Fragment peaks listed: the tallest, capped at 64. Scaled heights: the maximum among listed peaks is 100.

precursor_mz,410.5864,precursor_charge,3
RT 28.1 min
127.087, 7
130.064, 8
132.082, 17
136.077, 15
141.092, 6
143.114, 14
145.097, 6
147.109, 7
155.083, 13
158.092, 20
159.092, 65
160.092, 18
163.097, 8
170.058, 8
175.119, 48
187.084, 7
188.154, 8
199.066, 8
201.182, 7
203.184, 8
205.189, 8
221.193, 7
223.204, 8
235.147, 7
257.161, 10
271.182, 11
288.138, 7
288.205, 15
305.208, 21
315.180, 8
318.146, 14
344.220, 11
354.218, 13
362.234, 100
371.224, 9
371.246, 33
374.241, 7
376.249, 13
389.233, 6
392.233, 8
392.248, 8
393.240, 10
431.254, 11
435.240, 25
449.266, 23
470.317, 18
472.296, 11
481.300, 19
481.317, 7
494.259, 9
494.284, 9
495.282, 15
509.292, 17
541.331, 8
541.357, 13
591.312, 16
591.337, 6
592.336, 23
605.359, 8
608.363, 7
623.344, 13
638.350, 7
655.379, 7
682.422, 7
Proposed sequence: (+304.21)-AATPLPSLR
Confidence in the match: probable
PTMs: an iTRAQ 8-plex tag on the N-terminus; Molecular formula: C48[13C]7H96N15[15N]O15; Theoretical neutral mass: 1228.7446 Da; Error: -5.9 ppm; Bond coverage: 6 of 8; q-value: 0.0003; Protein match: TSC22 domain family member 4 (TSC22D4, A0ABI7WDW3); Taxon: Felis catus
Assigned peaks:
127.087, 7 = unknown
130.064, 8 = unknown
132.082, 17 = unknown
136.077, 15 = unknown
141.092, 6 = unknown
143.114, 14 = unknown
145.097, 6 = unknown
147.109, 7 = unknown
155.083, 13 = unknown
158.092, 20 = y_1-NH3
159.092, 65 = unknown
160.092, 18 = unknown
163.097, 8 = unknown
170.058, 8 = unknown
175.119, 48 = y_1
187.084, 7 = unknown
188.154, 8 = unknown
199.066, 8 = unknown
201.182, 7 = unknown
203.184, 8 = unknown
205.189, 8 = unknown
221.193, 7 = unknown
223.204, 8 = unknown
235.147, 7 = unknown
257.161, 10 = unknown
271.182, 11 = unknown
288.138, 7 = unknown
288.205, 15 = y_2
305.208, 21 = unknown
315.180, 8 = unknown
318.146, 14 = unknown
344.220, 11 = unknown
354.218, 13 = unknown
362.234, 100 = unknown
371.224, 9 = unknown
371.246, 33 = unknown
374.241, 7 = unknown
376.249, 13 = b_1
389.233, 6 = unknown
392.233, 8 = y_7 2+
392.248, 8 = unknown
393.240, 10 = unknown
431.254, 11 = unknown
435.240, 25 = unknown
449.266, 23 = unknown
470.317, 18 = unknown
472.296, 11 = y_4
481.300, 19 = unknown
481.317, 7 = unknown
494.259, 9 = unknown
494.284, 9 = unknown
495.282, 15 = unknown
509.292, 17 = unknown
541.331, 8 = unknown
541.357, 13 = unknown
591.312, 16 = unknown
591.337, 6 = unknown
592.336, 23 = unknown
605.359, 8 = unknown
608.363, 7 = unknown
623.344, 13 = unknown
638.350, 7 = unknown
655.379, 7 = unknown
682.422, 7 = y_6

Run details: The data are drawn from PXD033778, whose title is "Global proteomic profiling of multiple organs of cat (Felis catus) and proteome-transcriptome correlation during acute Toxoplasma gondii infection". Origin (species): Felis catus. Sample details: time: 7 days post-infection. Proteins were digested with trypsin. The mass spectrometer was TripleTOF 5600.